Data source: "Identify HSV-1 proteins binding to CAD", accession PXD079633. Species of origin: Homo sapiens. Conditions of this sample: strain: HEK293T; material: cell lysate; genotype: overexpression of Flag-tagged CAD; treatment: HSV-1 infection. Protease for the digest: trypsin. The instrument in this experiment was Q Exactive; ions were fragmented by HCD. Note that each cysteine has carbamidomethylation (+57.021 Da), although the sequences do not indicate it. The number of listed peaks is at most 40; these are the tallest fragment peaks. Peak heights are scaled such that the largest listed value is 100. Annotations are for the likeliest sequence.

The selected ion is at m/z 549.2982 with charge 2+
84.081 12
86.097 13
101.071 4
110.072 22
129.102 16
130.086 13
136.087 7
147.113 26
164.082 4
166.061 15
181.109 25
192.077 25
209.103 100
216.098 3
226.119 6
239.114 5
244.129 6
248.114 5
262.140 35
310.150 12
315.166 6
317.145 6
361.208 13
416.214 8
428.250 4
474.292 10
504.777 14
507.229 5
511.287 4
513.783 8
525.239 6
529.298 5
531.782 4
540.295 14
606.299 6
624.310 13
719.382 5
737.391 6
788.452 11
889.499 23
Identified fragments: 84.08 -> imm. K-NH3, 86.10 -> imm. L/I, 101.07 -> imm. Q, 110.07 -> imm. H, 129.10 -> y1-H2O+, 130.09 -> y1-NH3+, 147.11 -> y1+, 181.11 -> a2+, 209.10 -> b2+, 216.10 -> int. SQ, 239.11 -> int. HT, 244.13 -> y2-H2O+, 262.14 -> y2+, 310.15 -> b3+, 315.17 -> int. SQV, 317.15 -> int. TSQ, 361.21 -> y3+, 416.21 -> int. TSQV, 428.25 -> int. SQVL, 474.29 -> y4+, 504.78 -> y9-H2O++, 507.23 -> b5-H2O+, 513.78 -> y9++, 525.24 -> b5+, 540.30 -> precursor-H2O++, 606.30 -> b6-H2O+, 624.31 -> b6+, 719.38 -> b7-H2O+, 737.39 -> b7+, 788.45 -> y7+, 889.50 -> y8+
Best hit: AHTSQVLVDK
Probability: 0.90
Modified residues: none
Precursor error: -5.3 ppm
Intensity explained: 86%
Source protein: Multifunctional protein CAD (CAD, P27708)
Position in protein: 583-592
Taxon: Homo sapiens
Observed mass: 1096.582 Da
Termini: one end was not made by the enzyme
Stretches of unproven order: S4-Q5